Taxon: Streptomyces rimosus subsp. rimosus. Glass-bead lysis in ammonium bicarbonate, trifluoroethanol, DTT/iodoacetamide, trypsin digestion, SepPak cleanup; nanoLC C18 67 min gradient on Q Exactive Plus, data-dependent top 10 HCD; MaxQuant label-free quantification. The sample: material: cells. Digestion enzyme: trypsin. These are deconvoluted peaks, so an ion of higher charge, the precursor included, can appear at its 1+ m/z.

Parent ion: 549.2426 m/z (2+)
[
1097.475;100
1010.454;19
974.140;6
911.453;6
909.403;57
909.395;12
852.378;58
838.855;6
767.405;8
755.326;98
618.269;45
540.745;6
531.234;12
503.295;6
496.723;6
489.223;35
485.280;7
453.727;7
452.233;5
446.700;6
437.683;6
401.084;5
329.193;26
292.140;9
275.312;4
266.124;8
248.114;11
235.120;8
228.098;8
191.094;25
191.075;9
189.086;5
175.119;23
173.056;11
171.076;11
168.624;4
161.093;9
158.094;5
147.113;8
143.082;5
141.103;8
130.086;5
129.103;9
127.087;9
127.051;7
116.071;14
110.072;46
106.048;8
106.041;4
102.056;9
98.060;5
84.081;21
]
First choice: STGPHEC[Carbamidomethyl]PGR - confident
Mods: carbamidomethylation on C7
Monoisotopic mass: 1096.4720 Da
Explained intensity: 68%
Bond coverage: 8 of 9
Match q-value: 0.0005
Source protein: Cholestanetriol 26-monooxygenase (vdh1, A0ABY3YRP2)
Species: Streptomyces rimosus
Precursor neutral mass: 1096.471 Da
Termini: one end was not made by the enzyme
Order not fixed by the main ion series: P8-G9
Explained peaks:
[
1097.475;100 [p]
1010.454;19 [y9]
974.140;6 [n/a]
911.453;6 [n/a]
909.403;57 [y8]
909.395;12 [n/a]
852.378;58 [y7]
838.855;6 [n/a]
767.405;8 [n/a]
755.326;98 [y6]
618.269;45 [y5]
540.745;6 [n/a]
531.234;12 [n/a]
503.295;6 [n/a]
496.723;6 [y9-H2O²⁺]
489.223;35 [y4]
485.280;7 [n/a]
453.727;7 [n/a]
452.233;5 [n/a]
446.700;6 [n/a]
437.683;6 [n/a]
401.084;5 [n/a]
329.193;26 [y3]
292.140;9 [internal GPH]
275.312;4 [n/a]
266.124;8 [n/a]
248.114;11 [n/a]
235.120;8 [internal PH]
228.098;8 [b3-H2O]
191.094;25 [n/a]
191.075;9 [n/a]
189.086;5 [b2]
175.119;23 [y1]
173.056;11 [n/a]
171.076;11 [b2-H2O]
168.624;4 [n/a]
161.093;9 [a2]
158.094;5 [y1-NH3]
147.113;8 [n/a]
143.082;5 [n/a]
141.103;8 [n/a]
130.086;5 [n/a]
129.103;9 [n/a]
127.087;9 [n/a]
127.051;7 [n/a]
116.071;14 [n/a]
110.072;46 [immonium H]
106.048;8 [n/a]
106.041;4 [n/a]
102.056;9 [immonium E]
98.060;5 [n/a]
84.081;21 [n/a]
]